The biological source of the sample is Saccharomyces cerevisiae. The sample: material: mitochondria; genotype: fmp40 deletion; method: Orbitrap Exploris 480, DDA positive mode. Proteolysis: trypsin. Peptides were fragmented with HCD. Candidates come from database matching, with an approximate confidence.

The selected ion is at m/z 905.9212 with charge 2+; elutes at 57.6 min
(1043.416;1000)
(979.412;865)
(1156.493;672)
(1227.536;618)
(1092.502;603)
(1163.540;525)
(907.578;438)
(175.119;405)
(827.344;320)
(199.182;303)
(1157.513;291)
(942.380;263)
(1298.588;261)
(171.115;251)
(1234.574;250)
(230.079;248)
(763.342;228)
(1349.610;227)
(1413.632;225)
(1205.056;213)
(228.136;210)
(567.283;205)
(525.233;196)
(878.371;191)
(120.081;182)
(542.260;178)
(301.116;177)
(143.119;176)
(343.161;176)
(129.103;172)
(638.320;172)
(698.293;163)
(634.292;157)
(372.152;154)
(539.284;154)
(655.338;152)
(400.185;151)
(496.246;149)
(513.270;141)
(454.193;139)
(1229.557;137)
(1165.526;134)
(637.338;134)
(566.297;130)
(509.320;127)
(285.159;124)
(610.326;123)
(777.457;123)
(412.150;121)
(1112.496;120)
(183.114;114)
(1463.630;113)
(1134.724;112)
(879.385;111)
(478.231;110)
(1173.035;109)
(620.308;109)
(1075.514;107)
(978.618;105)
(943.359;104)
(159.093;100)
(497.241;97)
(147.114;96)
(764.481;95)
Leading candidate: LGLNDAAITDEFNM(+15.99)DR (99%)
PTMs: oxidation on M14
Formula: C75H119N21O29S
Monoisotopic mass: 1809.8203 Da
Explained intensity: 63%
Backbone bonds with an ion: 9 of 15
Protein: Small ribosomal subunit protein uS15m (MRPS28, P21771)
Protein positions: 234-249
Observed mass: 1809.828 Da
Explained peaks:
(1043.416;1000) y8+
(979.412;865) y8-CH4SO+
(1156.493;672) y9+
(1227.536;618) y10+
(1092.502;603) y9-CH4SO+
(1163.540;525) y10-CH4SO+
(907.578;438) ?
(175.119;405) y1+
(827.344;320) y6+
(199.182;303) ?
(1157.513;291) ?
(942.380;263) y7+
(1298.588;261) y11+
(171.115;251) b2+
(1234.574;250) y11-CH4SO+
(230.079;248) ?
(763.342;228) y6-CH4SO+
(1349.610;227) y12-CH4SO+
(1413.632;225) ?
(1205.056;213) ?
(228.136;210) ?
(567.283;205) b6-NH3+
(525.233;196) ?
(878.371;191) y7-CH4SO+
(120.081;182) F immonium
(542.260;178) ?
(301.116;177) internal-NDA
(143.119;176) a2+
(343.161;176) internal-LND
(129.103;172) ?
(638.320;172) b7-NH3+
(698.293;163) y5+
(634.292;157) ?
(372.152;154) internal-NDAA
(539.284;154) ?
(655.338;152) b7+
(400.185;151) internal-GLND
(496.246;149) b5-NH3+
(513.270;141) b5+
(454.193;139) ?
(1229.557;137) ?
(1165.526;134) ?
(637.338;134) b7-H2O+
(566.297;130) b6-H2O+
(509.320;127) ?
(285.159;124) internal-GLN
(610.326;123) ?
(777.457;123) ?
(412.150;121) ?
(1112.496;120) ?
(183.114;114) ?
(1463.630;113) ?
(1134.724;112) ?
(879.385;111) ?
(478.231;110) ?
(1173.035;109) ?
(620.308;109) ?
(1075.514;107) ?
(978.618;105) ?
(943.359;104) ?
(159.093;100) ?
(497.241;97) ?
(147.114;96) ?
(764.481;95) ?